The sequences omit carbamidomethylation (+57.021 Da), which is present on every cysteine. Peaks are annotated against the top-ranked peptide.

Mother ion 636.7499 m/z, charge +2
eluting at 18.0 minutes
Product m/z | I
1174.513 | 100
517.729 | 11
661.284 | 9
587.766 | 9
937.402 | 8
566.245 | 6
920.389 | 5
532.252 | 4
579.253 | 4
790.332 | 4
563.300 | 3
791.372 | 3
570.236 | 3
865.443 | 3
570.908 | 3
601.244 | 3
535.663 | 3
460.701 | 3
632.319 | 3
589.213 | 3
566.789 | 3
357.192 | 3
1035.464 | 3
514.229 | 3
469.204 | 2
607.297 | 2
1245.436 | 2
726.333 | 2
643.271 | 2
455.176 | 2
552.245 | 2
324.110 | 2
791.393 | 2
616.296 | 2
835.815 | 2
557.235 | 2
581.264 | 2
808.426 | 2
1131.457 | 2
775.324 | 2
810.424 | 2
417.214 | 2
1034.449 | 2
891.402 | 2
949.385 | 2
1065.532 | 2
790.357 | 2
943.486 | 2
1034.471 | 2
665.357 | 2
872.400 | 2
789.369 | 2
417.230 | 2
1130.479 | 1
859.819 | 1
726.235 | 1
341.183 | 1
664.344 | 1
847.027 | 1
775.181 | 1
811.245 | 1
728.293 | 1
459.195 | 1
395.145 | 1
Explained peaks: y3+ = 417.214 | y4+ = 532.252 | y5+ = 661.284 | y6+ = 790.332 | y7+ = 937.402 | y7++ = 469.204 | y8+ = 1034.449 | y8++ = 517.729 | y7-NH3+ = 920.389 | y9-H3PO4++ = 552.245 | b5-H3PO4+ = 514.229 | b6-H3PO4+ = 643.271 | p-H3PO4++ = 587.766
Best hit: AS[+79.9663]PFEEDQNR - 0.99
Modifications: phosphorylation on S2 | Calculated monoisotopic mass: 1271.4820 Da | Precursor mass error: +2.6 ppm | Matched intensity: 23% | Source protein: Pumilio homolog 2 (PUM2, Q8TB72) | Position in protein: 135-144 | Taxon: Homo sapiens | Observed mass: 1271.485 Da

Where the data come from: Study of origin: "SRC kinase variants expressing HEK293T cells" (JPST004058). Sample organism: Homo sapiens. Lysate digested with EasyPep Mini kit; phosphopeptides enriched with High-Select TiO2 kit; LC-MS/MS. Conditions of this sample: strain: HEK293T; material: cell lysate; extract: TiO2 phosphopeptide enrichment. Digestion: trypsin.